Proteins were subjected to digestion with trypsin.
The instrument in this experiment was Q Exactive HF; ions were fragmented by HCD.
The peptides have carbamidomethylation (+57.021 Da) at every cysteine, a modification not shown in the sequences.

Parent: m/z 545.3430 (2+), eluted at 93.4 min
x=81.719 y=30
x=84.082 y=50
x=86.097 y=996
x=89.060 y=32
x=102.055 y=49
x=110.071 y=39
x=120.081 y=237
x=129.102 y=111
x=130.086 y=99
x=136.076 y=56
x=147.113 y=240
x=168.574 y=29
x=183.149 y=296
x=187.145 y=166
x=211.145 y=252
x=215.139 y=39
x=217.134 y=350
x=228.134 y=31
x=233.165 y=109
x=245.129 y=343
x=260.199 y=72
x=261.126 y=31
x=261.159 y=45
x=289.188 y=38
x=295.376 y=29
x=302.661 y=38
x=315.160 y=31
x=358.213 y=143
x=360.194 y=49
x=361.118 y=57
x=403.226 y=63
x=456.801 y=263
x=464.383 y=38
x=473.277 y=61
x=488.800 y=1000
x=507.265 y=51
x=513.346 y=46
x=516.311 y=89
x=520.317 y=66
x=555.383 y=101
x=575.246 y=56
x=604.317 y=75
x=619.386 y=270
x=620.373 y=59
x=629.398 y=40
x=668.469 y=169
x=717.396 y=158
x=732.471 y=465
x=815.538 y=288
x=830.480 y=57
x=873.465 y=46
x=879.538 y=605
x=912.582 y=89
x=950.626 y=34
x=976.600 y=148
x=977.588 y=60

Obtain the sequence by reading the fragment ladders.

The precursor ion at m/z 545.3430 carries charge 2+, so its neutral mass is 1088.671 Da.

Start at 19.018 (water plus a proton) and follow the y series from the C-terminus:
y1 147.113: +128.095 = K
y2 260.199: +113.086 = L/I
y4 520.317: +260.118 = a gap that fits L/I + M(+15.99), or P + Y (order open)
y5 619.386: +99.069 = V
y6 732.471: +113.085 = L/I
y7 879.538: +147.067 = F
y8 976.600: +97.062 = P
Beyond the last y ion, up to the whole peptide (MH+): 113.08 = L/I

The b ions, taken from the N-terminus, build up from a proton (1.007):
b2 211.145: +210.138 = a gap that fits L/I + P (order open)
b3 358.213: +147.068 = F
b? 717.396: +359.183 = residues left unassigned
b? 830.480: +113.084 = L/I
MH+ - H2O - last b ion: 241.19 = a gap that fits K + L/I (order open)

b 717.396 plus y 520.317 differs from the neutral mass plus two protons by 147.03 = M(+15.99)

Peptide matched to the spectrum: LPFLVM[Oxidation]IIK, computed mass 1088.667 Da. The masses do not tell L from I, so that choice is not read from the ladders.

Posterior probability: 0.99
Assignments:
imm(K-17)	84.082
imm(L/I)	86.097
imm(F)	120.081
y1-18	129.102
y1-17	130.086
y1	147.113
a2	183.149
b2	211.145
int PF-28	217.134
int FL-28	233.165
int PF	245.129
y2	260.199
int M[Oxidation]I	261.126
int FL	261.159
b3	358.213
int LVM[Oxidation]	360.194
y8-64^2+	456.801
int LVM[Oxidation]I	473.277
y8^2+	488.800
int FLVM[Oxidation]	507.265
precursor-64^2+	513.346
y4	520.317
y5-64	555.383
int PFLVM[Oxidation]	604.317
y5	619.386
y6-64	668.469
b6	717.396
y6	732.471
y7-64	815.538
b7	830.480
y7	879.538
y8	976.600